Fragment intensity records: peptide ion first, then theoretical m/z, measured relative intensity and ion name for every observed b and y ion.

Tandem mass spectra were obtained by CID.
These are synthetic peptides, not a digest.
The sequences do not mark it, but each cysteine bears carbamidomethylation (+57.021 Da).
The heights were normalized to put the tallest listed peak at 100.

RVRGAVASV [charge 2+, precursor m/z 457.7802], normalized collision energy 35
205.12 : 30 "y(2)";
235.15 : 4 "b(4)++";
256.18 : 3 "b(2)";
270.67 : 10 "b(5)++";
276.16 : 5 "y(3)";
320.21 : 9 "b(6)++";
330.20 : 1 "y(7)++";
355.72 : 77 "b(7)++";
375.22 : 3 "y(4)";
379.73 : 13 "y(8)++";
399.24 : 100 "b(8)++";
412.28 : 21 "b(3)";
446.26 : 4 "y(5)";
469.30 : 1 "b(4)";
503.28 : 1 "y(6)";
540.34 : 4 "b(5)";
639.40 : 3 "b(6)";
659.38 : 4 "y(7)";
710.44 : 4 "b(7)";
758.45 : 8 "y(8)";
797.47 : 5 "b(8)"

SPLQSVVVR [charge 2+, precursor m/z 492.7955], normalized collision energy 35
175.12 : 6 "y(1)";
185.09 : 13 "b(2)";
236.67 : 1 "y(4)++";
274.19 : 12 "y(2)";
280.18 : 11 "y(5)++";
298.18 : 22 "b(3)";
344.21 : 1 "y(6)++";
373.26 : 24 "y(3)";
400.75 : 19 "y(7)++";
426.23 : 35 "b(4)";
449.28 : 40 "y(8)++";
472.32 : 24 "y(4)";
513.27 : 7 "b(5)";
559.36 : 100 "y(5)";
612.34 : 6 "b(6)";
687.41 : 64 "y(6)";
711.40 : 6 "b(7)";
800.50 : 27 "y(7)";
810.47 : 5 "b(8)";
897.55 : 1 "y(8)"

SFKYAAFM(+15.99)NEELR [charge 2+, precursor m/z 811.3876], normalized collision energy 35
235.11 : 1 "b(2)";
288.20 : 14 "y(2)";
363.20 : 12 "b(3)";
404.19 : 1 "y(6)++";
408.21 : 1 "b(7)++";
417.25 : 9 "y(3)";
481.73 : 2 "b(8)++";
513.24 : 1 "y(8)++";
526.27 : 50 "b(4)";
546.29 : 6 "y(4)";
597.30 : 33 "b(5)";
603.27 : 2 "b(10)++";
630.29 : 3 "y(10)++";
660.33 : 20 "y(5)";
667.79 : 3 "b(11)++";
668.34 : 32 "b(6)";
694.34 : 57 "y(11)++";
724.33 : 2 "b(12)++";
815.41 : 4 "b(7)";
954.43 : 59 "y(7)";
962.44 : 12 "b(8)";
1025.47 : 73 "y(8)";
1076.49 : 3 "b(9)";
1096.51 : 100 "y(9)";
1205.53 : 8 "b(10)";
1259.57 : 83 "y(10)";
1334.57 : 13 "b(11)";
1387.67 : 4 "y(11)";
1447.66 : 7 "b(12)"

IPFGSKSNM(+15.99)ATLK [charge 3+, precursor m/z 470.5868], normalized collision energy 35
147.11 : 1 "y(1)";
181.13 : 1 "y(3)++";
211.14 : 6 "b(2)";
260.20 : 1 "y(2)";
290.16 : 1 "y(5)++";
347.18 : 1 "y(6)++";
358.21 : 2 "b(3)";
359.20 : 1 "b(7)++";
361.24 : 1 "y(3)";
390.70 : 1 "y(7)++";
415.23 : 1 "b(4)";
416.22 : 1 "b(8)++";
432.28 : 1 "y(4)";
454.75 : 2 "y(8)++";
498.26 : 2 "y(9)++";
502.27 : 1 "b(5)";
525.26 : 1 "b(10)++";
526.77 : 16 "y(10)++";
575.78 : 1 "b(11)++";
579.32 : 1 "y(5)";
600.31 : 59 "y(11)++";
630.36 : 1 "b(6)";
632.32 : 2 "b(12)++";
648.83 : 100 "y(12)++";
693.36 : 1 "y(6)";
717.39 : 1 "b(7)";
780.39 : 1 "y(7)";
831.44 : 1 "b(8)";
908.49 : 1 "y(8)";
978.47 : 1 "b(9)";
995.52 : 1 "y(9)";
1049.51 : 1 "b(10)";
1052.54 : 1 "y(10)";
1150.56 : 1 "b(11)"

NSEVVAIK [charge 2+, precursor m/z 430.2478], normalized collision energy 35
147.11 : 12 "y(1)";
202.08 : 47 "b(2)";
260.20 : 12 "y(2)";
265.19 : 1 "y(5)++";
329.71 : 1 "y(6)++";
331.12 : 45 "b(3)";
331.23 : 45 "y(3)";
373.23 : 16 "y(7)++";
430.19 : 1 "b(4)";
430.30 : 1 "y(4)";
529.26 : 73 "b(5)";
529.37 : 73 "y(5)";
600.30 : 4 "b(6)";
658.41 : 100 "y(6)";
713.38 : 12 "b(7)";
745.45 : 15 "y(7)"

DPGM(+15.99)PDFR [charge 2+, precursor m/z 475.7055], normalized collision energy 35
175.12 : 1 "y(1)";
213.09 : 4 "b(2)";
267.64 : 1 "y(4)++";
270.11 : 6 "b(3)";
322.19 : 60 "y(2)";
369.67 : 6 "y(6)++";
417.14 : 67 "b(4)";
418.19 : 31 "y(7)++";
437.21 : 3 "y(3)";
514.20 : 2 "b(5)";
534.27 : 100 "y(4)";
629.22 : 38 "b(6)";
681.30 : 8 "y(5)";
738.32 : 12 "y(6)";
776.29 : 1 "b(7)"

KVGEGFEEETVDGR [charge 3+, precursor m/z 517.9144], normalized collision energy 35
174.09 : 1 "y(3)++";
175.12 : 19 "y(1)";
223.62 : 7 "y(4)++";
228.17 : 9 "b(2)";
232.14 : 36 "y(2)";
236.13 : 1 "b(5)++";
274.15 : 34 "y(5)++";
285.19 : 4 "b(3)";
338.67 : 11 "y(6)++";
347.17 : 100 "y(3)";
374.19 : 15 "b(7)++";
403.19 : 30 "y(7)++";
414.23 : 19 "b(4)";
438.71 : 27 "b(8)++";
446.24 : 94 "y(4)";
471.26 : 20 "b(5)";
503.23 : 92 "b(9)++";
541.24 : 13 "y(9)++";
547.28 : 84 "y(5)";
553.75 : 83 "b(10)++";
569.75 : 11 "y(10)++";
603.29 : 51 "b(11)++";
618.32 : 32 "b(6)";
634.28 : 12 "y(11)++";
660.80 : 24 "b(12)++";
662.79 : 17 "y(12)++";
676.33 : 69 "y(6)";
689.31 : 9 "b(13)++";
712.32 : 48 "y(13)++";
747.37 : 40 "b(7)";
805.37 : 9 "y(7)";
876.41 : 19 "b(8)";
934.41 : 2 "y(8)";
1005.45 : 11 "b(9)";
1106.50 : 5 "b(10)"

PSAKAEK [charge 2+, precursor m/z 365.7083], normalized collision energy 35
147.11 : 6 "y(1)";
185.09 : 45 "b(2)";
192.62 : 1 "b(4)++";
228.13 : 1 "b(5)++";
238.15 : 1 "y(4)++";
256.13 : 1 "b(3)";
273.67 : 3 "y(5)++";
276.16 : 1 "y(2)";
292.66 : 1 "b(6)++";
347.19 : 19 "y(3)";
384.22 : 1 "b(4)";
455.26 : 4 "b(5)";
475.29 : 2 "y(4)";
546.32 : 100 "y(5)";
584.30 : 3 "b(6)";
633.36 : 3 "y(6)"

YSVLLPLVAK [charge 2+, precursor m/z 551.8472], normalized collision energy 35
218.15 : 8 "y(2)";
251.10 : 23 "b(2)";
264.18 : 1 "y(5)++";
317.22 : 3 "y(3)";
320.72 : 1 "y(6)++";
350.17 : 18 "b(3)";
377.27 : 1 "y(7)++";
426.80 : 21 "y(8)++";
430.30 : 1 "y(4)";
463.26 : 32 "b(4)";
470.32 : 1 "y(9)++";
527.36 : 97 "y(5)";
576.34 : 22 "b(5)";
640.44 : 98 "y(6)";
673.39 : 1 "b(6)";
753.52 : 100 "y(7)";
786.48 : 2 "b(7)";
852.59 : 62 "y(8)";
885.54 : 9 "b(8)";
939.62 : 9 "y(9)";
956.58 : 2 "b(9)"

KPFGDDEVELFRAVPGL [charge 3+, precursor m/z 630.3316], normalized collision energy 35
187.12 : 1 "b(3)++";
189.12 : 1 "y(2)";
215.63 : 1 "b(4)++";
226.15 : 1 "b(2)";
273.14 : 1 "b(5)++";
286.18 : 14 "y(3)";
373.22 : 1 "b(3)";
380.23 : 1 "y(7)++";
385.24 : 1 "y(4)";
395.17 : 1 "b(7)++";
430.24 : 1 "b(4)";
456.28 : 1 "y(5)";
501.29 : 1 "y(9)++";
545.27 : 1 "b(5)";
550.83 : 4 "y(10)++";
612.38 : 14 "y(6)";
615.35 : 1 "y(11)++";
639.31 : 1 "b(11)++";
660.30 : 1 "b(6)";
672.86 : 1 "y(12)++";
717.36 : 1 "b(12)++";
730.38 : 1 "y(13)++";
752.88 : 3 "b(13)++";
758.89 : 2 "y(14)++";
759.45 : 2 "y(7)";
789.34 : 1 "b(7)";
802.41 : 100 "b(14)++";
832.42 : 1 "y(15)++";
850.94 : 1 "b(15)++";
872.54 : 1 "y(8)";
879.45 : 16 "b(16)++";
880.95 : 6 "y(16)++";
888.41 : 1 "b(8)";
1001.58 : 1 "y(9)";
1017.45 : 1 "b(9)";
1100.65 : 1 "y(10)";
1130.54 : 1 "b(10)"

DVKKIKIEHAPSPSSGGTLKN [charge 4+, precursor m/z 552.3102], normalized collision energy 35
157.77 : 1 "b(4)+++";
187.62 : 1 "y(3)++";
195.46 : 1 "b(5)+++";
215.10 : 3 "b(2)";
236.15 : 1 "b(4)++";
238.15 : 4 "y(4)++";
238.16 : 4 "b(6)+++";
261.16 : 7 "y(2)";
266.66 : 2 "y(5)++";
275.86 : 1 "b(7)+++";
295.17 : 3 "y(6)++";
318.87 : 1 "b(8)+++";
338.68 : 24 "y(7)++";
343.20 : 1 "b(3)";
356.74 : 3 "b(6)++";
374.24 : 15 "y(3)";
382.20 : 1 "y(8)++";
388.24 : 4 "b(10)+++";
413.28 : 4 "b(7)++";
420.59 : 2 "b(11)+++";
430.73 : 43 "y(9)++";
449.60 : 20 "b(12)+++";
461.23 : 1 "y(14)+++";
471.29 : 4 "b(4)";
474.24 : 1 "y(10)++";
475.29 : 14 "y(4)";
481.95 : 24 "b(13)+++";
510.96 : 100 "b(14)+++";
532.31 : 45 "y(5)";
539.97 : 70 "b(15)+++";
541.62 : 3 "y(16)+++";
546.33 : 14 "b(9)++";
558.98 : 2 "b(16)+++";
577.98 : 31 "b(17)+++";
579.32 : 4 "y(17)+++";
581.85 : 46 "b(10)++";
584.38 : 2 "b(5)";
589.33 : 48 "y(6)";
611.67 : 32 "b(18)+++";
630.38 : 3 "b(11)++";
649.36 : 6 "b(19)+++";
664.71 : 36 "y(19)+++";
673.89 : 90 "b(12)++";
676.36 : 38 "y(7)";
691.34 : 1 "y(14)++";
692.06 : 97 "b(20)+++";
712.47 : 3 "b(6)";
722.42 : 7 "b(13)++";
747.88 : 2 "y(15)++";
763.39 : 24 "y(8)";
765.94 : 54 "b(14)++";
809.45 : 18 "b(15)++";
825.56 : 2 "b(7)";
837.96 : 10 "b(16)++";
860.45 : 6 "y(9)";
866.47 : 6 "b(17)++";
868.47 : 1 "y(17)++";
917.00 : 9 "b(18)++";
947.48 : 2 "y(10)";
954.60 : 1 "b(8)";
973.54 : 29 "b(19)++";
1044.53 : 1 "y(11)"